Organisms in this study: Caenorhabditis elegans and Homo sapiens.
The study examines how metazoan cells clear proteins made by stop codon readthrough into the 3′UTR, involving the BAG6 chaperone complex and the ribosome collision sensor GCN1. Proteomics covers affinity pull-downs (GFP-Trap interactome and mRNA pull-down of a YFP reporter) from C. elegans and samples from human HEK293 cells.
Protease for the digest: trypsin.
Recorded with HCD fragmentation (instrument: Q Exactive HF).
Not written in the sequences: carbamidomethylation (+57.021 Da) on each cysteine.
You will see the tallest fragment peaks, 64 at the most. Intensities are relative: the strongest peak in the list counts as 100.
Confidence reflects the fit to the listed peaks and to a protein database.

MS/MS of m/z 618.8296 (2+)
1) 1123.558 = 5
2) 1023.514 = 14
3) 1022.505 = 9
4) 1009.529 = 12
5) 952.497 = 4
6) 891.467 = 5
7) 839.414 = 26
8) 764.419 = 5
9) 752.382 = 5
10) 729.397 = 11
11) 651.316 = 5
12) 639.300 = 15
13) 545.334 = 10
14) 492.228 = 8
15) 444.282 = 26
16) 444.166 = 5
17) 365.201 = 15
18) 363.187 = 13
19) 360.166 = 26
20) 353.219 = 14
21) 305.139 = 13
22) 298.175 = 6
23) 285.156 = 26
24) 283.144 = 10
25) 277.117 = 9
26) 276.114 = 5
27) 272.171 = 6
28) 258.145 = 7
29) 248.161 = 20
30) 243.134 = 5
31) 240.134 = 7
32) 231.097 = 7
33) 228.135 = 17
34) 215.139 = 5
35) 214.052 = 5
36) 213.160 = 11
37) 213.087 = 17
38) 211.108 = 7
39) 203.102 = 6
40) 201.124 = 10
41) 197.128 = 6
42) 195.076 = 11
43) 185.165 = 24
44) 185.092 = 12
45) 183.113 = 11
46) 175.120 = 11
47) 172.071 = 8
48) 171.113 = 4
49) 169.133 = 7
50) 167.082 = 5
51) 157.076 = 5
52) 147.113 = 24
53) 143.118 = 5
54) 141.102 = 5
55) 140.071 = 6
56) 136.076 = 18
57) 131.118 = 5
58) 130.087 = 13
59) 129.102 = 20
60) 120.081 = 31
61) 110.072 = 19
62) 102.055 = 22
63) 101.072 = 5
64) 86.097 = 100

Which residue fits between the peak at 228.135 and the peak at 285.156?
A gap of 57.021 fits glycine (G), residue mass 57.021.

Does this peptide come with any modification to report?
No modifications to list.

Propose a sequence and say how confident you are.
INGISIFESEK [99%]

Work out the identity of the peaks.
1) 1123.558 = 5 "y10"
2) 1023.514 = 14 "?"
3) 1022.505 = 9 "?"
4) 1009.529 = 12 "y9"
5) 952.497 = 4 "y8"
6) 891.467 = 5 "?"
7) 839.414 = 26 "y7"
8) 764.419 = 5 "?"
9) 752.382 = 5 "y6"
10) 729.397 = 11 "?"
11) 651.316 = 5 "?"
12) 639.300 = 15 "y5"
13) 545.334 = 10 "?"
14) 492.228 = 8 "y4"
15) 444.282 = 26 "?"
16) 444.166 = 5 "?"
17) 365.201 = 15 "?"
18) 363.187 = 13 "y3"
19) 360.166 = 26 "?"
20) 353.219 = 14 "?"
21) 305.139 = 13 "?"
22) 298.175 = 6 "?"
23) 285.156 = 26 "b3"
24) 283.144 = 10 "?"
25) 277.117 = 9 "?"
26) 276.114 = 5 "?"
27) 272.171 = 6 "?"
28) 258.145 = 7 "y2-H2O"
29) 248.161 = 20 "?"
30) 243.134 = 5 "?"
31) 240.134 = 7 "?"
32) 231.097 = 7 "?"
33) 228.135 = 17 "b2"
34) 215.139 = 5 "?"
35) 214.052 = 5 "?"
36) 213.160 = 11 "?"
37) 213.087 = 17 "?"
38) 211.108 = 7 "b2-NH3"
39) 203.102 = 6 "?"
40) 201.124 = 10 "?"
41) 197.128 = 6 "?"
42) 195.076 = 11 "?"
43) 185.165 = 24 "?"
44) 185.092 = 12 "?"
45) 183.113 = 11 "?"
46) 175.120 = 11 "?"
47) 172.071 = 8 "?"
48) 171.113 = 4 "?"
49) 169.133 = 7 "?"
50) 167.082 = 5 "?"
51) 157.076 = 5 "?"
52) 147.113 = 24 "y1"
53) 143.118 = 5 "?"
54) 141.102 = 5 "?"
55) 140.071 = 6 "?"
56) 136.076 = 18 "?"
57) 131.118 = 5 "?"
58) 130.087 = 13 "y1-NH3"
59) 129.102 = 20 "y1-H2O"
60) 120.081 = 31 "imm. F"
61) 110.072 = 19 "?"
62) 102.055 = 22 "imm. E"
63) 101.072 = 5 "?"
64) 86.097 = 100 "imm. L/I"

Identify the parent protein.
Eukaryotic translation initiation factor 3 subunit B (eif-3.B, Q9XWI6, Caenorhabditis elegans), residues 335 to 345.

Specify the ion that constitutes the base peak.
mz=86.097; ion=imm. L/I; description=the immonium ion of leucine or isoleucine

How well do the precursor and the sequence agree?
The expected m/z is 618.8272, making the error +3.9 ppm.